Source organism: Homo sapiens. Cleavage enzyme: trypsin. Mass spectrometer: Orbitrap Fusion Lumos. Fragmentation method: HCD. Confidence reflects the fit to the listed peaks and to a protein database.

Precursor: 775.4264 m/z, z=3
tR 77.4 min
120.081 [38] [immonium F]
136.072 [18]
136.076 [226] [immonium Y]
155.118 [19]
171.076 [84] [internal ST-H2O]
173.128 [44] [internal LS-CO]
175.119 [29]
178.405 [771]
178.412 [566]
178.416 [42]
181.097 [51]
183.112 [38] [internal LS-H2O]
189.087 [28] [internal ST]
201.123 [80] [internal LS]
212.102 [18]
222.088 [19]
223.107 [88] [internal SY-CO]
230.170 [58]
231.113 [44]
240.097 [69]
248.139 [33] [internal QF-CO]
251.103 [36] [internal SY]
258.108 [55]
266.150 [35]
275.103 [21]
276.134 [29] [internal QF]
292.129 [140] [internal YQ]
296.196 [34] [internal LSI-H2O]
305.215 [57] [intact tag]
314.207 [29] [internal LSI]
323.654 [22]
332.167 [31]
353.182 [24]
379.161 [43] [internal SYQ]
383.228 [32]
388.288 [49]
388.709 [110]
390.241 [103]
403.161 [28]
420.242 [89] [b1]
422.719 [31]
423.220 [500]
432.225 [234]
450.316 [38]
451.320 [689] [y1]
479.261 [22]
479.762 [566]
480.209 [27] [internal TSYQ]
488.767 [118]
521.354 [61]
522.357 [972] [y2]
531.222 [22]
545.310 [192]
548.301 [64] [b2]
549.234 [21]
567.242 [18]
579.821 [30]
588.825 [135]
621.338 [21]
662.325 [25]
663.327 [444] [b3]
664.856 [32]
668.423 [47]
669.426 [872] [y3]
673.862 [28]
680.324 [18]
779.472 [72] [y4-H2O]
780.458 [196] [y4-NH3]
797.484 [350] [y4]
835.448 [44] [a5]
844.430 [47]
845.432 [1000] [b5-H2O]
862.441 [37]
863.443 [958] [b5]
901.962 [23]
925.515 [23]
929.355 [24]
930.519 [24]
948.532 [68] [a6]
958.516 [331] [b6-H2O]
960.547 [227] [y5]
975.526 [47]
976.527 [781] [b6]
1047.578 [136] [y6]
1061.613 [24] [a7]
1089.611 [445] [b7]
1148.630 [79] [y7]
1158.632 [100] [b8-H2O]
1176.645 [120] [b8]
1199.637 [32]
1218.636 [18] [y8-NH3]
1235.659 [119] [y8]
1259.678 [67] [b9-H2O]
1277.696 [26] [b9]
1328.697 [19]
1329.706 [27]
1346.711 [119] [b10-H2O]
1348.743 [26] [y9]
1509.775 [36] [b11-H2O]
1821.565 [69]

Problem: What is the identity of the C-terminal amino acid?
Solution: Lysine [K].

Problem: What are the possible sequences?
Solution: [+304.2071]-DQDLSILSTSYQFAK[+304.2071] [99%]

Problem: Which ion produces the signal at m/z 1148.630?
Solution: The ion observed at m/z 1148.630 is y7. It represents the last 7 residues (TSYQFAK), charge 1+.

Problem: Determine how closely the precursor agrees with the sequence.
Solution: m/z (calc) = 775.4258; error = +0.7 ppm.

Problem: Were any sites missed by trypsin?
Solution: The peptide contains none.

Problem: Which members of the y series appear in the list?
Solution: y1, y2, y3, y4, y5, y6, y7, y8 and y9.